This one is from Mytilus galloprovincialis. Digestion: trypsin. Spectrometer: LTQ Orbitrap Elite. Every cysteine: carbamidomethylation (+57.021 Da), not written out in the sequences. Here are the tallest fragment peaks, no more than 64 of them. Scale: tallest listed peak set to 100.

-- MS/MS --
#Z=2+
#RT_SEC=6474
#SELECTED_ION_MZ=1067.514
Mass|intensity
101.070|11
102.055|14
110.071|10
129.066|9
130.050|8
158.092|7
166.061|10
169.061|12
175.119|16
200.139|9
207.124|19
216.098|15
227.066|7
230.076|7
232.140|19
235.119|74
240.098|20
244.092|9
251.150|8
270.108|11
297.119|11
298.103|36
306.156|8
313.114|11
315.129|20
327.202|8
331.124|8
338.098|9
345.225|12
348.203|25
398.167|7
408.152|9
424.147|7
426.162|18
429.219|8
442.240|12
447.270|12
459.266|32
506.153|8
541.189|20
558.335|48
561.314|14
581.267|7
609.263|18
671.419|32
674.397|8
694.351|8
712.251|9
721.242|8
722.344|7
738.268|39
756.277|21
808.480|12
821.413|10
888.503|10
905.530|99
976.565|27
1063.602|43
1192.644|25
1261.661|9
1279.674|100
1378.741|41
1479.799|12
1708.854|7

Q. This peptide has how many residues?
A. The peptide is 20 residues long.

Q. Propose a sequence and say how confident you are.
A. {"(pyro)-QGEQDNTVSESAPHIVNIGR": "99%"}

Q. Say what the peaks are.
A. 1279.674 y12 | 905.530 y8 | 235.119 int PH | 558.335 y5 | 1063.602 y10 | 1378.741 y13 | 738.268 b7-H2O | 298.103 b3 | 671.419 y6 | 459.266 y4 | 976.565 y9 | 1192.644 y11 | 348.203 int PHI | 756.277 b7 | 541.189 b5 | 315.129 int GEQ | 207.124 int PH-CO | 232.140 y2 | 426.162 b4 | 175.119 y1 | 216.098 int NT | 102.055 immonium E | 561.314 int PHIVN | 442.240 y4-NH3 | 447.270 int PHIV | 345.225 y3 | 169.061 b2 | 1479.799 y14 | 808.480 y7 | 297.119 int GEQ-H2O | 270.108 a3 | 101.070 immonium Q | 313.114 int DNT-H2O | 110.071 immonium H | 888.503 y8-NH3 | 1261.661 y12-H2O | 408.152 b4-H2O | 244.092 int QD | 327.202 int IVN | 306.156 int APH | 674.397 int PHIVNI | 251.150 int HI | 331.124 int DNT | 158.092 y1-NH3 | 1708.854 y16 | 398.167 a4 | 230.076 int DN